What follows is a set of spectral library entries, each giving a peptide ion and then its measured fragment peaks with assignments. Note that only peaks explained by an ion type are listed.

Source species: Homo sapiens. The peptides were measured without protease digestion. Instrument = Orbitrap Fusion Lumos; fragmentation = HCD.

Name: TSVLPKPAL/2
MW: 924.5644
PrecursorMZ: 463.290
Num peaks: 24
132.10 4 y1
159.11 7 int(SV-CO)
161.09 32 a2
169.10 11 int(PA)
171.08 10 b2-H2O
183.15 3 int(LP-CO)
185.16 19 int(VL-CO)
187.11 7 int(SV)
189.09 32 b2
211.14 4 int(LP)
213.16 8 int(VL)
226.15 56 int(PK)
263.17 5 y5++
270.14 68 b3-H2O
288.16 22 b3
300.19 93 y3
319.71 5 y6++
339.24 15 int(LPK)
394.24 7 int(PKPA)
428.29 14 y4
525.34 100 y5
638.42 41 y6
737.49 17 y7
824.53 5 y8
Conf.: confident, 99%

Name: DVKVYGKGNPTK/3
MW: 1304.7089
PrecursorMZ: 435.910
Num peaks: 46
129.10 100 y1-H2O
130.09 13 y1-NH3
136.08 16 immonium Y
147.11 17 y1
171.11 5 int(PT-CO)
186.12 7 int(GK)
187.11 83 a2
199.11 4 int(PT)
215.10 8 b2
228.17 7 int(VK)
235.14 9 int(VY-CO)
248.16 7 y2
263.14 4 int(VY)
327.20 3 y3-H2O
343.20 3 b3
345.21 20 y3
349.19 3 int(YGK)
351.20 7 y7++
364.54 8 y10+++
391.23 3 int(KVY)
397.57 16 y11+++
424.26 6 b4-H2O
429.91 3 precursor-H2O+++
430.24 6 precursor-NH3+++
432.73 27 y8++
442.27 12 b4
448.26 3 int(KVYG)
459.26 5 y4
472.74 3 b9-NH3++
473.26 5 y9-H2O++
481.26 9 b9++
482.27 29 y9++
498.27 3 y5-H2O
516.28 30 y5
537.31 3 y10-H2O++
537.80 6 y10-NH3++
546.31 48 y10++
605.33 3 b5
644.38 5 y6
662.35 4 b6
701.39 31 y7
846.45 4 y8-H2O
847.43 4 y8-NH3
864.46 37 y8
945.52 4 y9-H2O
963.53 14 y9
Conf.: confident, 99%

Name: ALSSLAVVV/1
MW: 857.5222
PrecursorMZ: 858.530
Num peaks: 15
157.13 29 a2
185.13 32 b2
270.14 34 int(LSS-H2O)
272.16 51 b3
288.16 24 int(LSS)
341.18 100 b4-H2O
359.19 68 b4
444.28 28 a5
454.27 51 b5-H2O
472.28 61 b5
515.32 38 a6
525.30 68 b6-H2O
543.31 80 b6
624.37 33 b7-H2O
642.38 49 b7
Conf.: confident, 99%

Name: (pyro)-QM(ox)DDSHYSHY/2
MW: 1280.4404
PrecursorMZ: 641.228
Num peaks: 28
110.07 30 immonium H
136.08 15 immonium Y
182.08 9 y1
195.08 8 b2-CH4SO
259.07 11 b2
319.14 18 y2
353.65 5 y5++
388.16 11 y3-H2O
397.17 11 y6++
406.17 19 y3
454.68 13 y7++
512.19 6 y8++
541.68 8 b9-H2O++
550.69 9 b9++
569.23 25 y4
609.23 100 precursor-CH4SO++
632.22 9 precursor-H2O++
649.22 11 b6-CH4SO
685.23 8 a6
695.21 6 b6-H2O
706.30 10 y5
713.22 8 b6
793.33 15 y6
812.28 9 b7-CH4SO
876.28 11 b7
899.32 17 b8-CH4SO
945.31 10 b8-H2O
963.31 20 b8
Conf.: confident, 99%

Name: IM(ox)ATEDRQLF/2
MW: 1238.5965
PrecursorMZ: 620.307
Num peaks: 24
120.08 5 immonium F
166.09 5 y1
191.08 3 int(M(ox)A-CO)
197.13 8 b2-CH4SO
219.08 6 int(M(ox)A)
261.13 21 b2
268.17 2 b3-CH4SO
279.17 2 y2
332.16 6 b3
472.22 2 b8-H2O++
481.22 9 b8++
531.76 4 y9-CH4SO++
537.77 2 b9++
554.76 2 y9-H2O++
563.33 5 y4
563.77 2 y9++
588.31 13 precursor-CH4SO++
678.36 9 y5
807.40 12 y6
833.38 2 b7
908.45 29 y7
979.48 100 y8
1062.52 7 y9-CH4SO
1126.52 12 y9
Conf.: confident, 99%

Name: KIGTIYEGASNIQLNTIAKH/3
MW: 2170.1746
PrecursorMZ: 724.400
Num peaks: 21
110.07 18 immonium H
136.08 31 immonium Y
156.08 68 y1
329.18 15 int(LNT)
355.21 26 y3
454.25 19 y8-NH3++
513.34 21 b5
683.38 54 y6
796.47 77 y7
829.92 20 y15++
862.47 28 b8
907.51 38 y8-NH3
924.53 61 y8
933.50 34 b9
965.50 33 y18++
1002.52 22 b10-H2O
1020.53 39 b10
1116.56 16 b11-H2O
1117.55 16 b11-NH3
1134.58 100 b11
1247.66 41 b12
Conf.: confident, 99%